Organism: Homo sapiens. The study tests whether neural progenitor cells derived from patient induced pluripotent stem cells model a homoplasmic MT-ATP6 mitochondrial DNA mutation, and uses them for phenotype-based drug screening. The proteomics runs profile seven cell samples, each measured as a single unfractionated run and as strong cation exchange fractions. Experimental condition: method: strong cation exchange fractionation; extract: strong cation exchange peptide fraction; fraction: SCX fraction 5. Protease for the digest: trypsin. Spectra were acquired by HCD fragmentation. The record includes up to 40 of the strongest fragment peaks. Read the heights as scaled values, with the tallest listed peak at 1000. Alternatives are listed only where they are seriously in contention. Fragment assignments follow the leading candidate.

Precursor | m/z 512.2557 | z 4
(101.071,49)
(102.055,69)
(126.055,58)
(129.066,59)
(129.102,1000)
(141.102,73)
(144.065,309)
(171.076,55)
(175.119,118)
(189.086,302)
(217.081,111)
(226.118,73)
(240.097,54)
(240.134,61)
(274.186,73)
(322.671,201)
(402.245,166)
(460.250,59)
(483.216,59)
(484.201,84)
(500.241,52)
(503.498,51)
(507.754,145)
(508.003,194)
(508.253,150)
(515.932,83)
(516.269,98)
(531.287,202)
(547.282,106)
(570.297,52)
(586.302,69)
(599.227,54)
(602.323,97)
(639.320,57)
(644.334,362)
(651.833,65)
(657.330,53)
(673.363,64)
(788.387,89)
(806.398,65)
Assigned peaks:
175.119  y1
274.186  y2
402.245  y3
531.287  y4
602.323  y5
673.363  y6
788.387  y7
651.833  y11++
515.932  y13+++
240.097  b2-H2O
483.216  b4-H2O
484.201  b4-NH3
599.227  b5-NH3
101.071  a1
507.754  precursor-H2O++++
508.003  precursor-NH3++++
102.055  Imm-E
508.253  precursor-NH3++++ iso1
516.269  y13+++ iso1
Sequence: QEKDDKEEKKDAAEQVR
Confidence in the match: confident
Modifications: none
Elemental formula: C83H140N26O34
Monoisotopic mass: 2045.0025 Da
Measured neutral mass: 2044.994 Da
Order not fixed by the main ion series: Q1-D4, D5-K6, E7-K10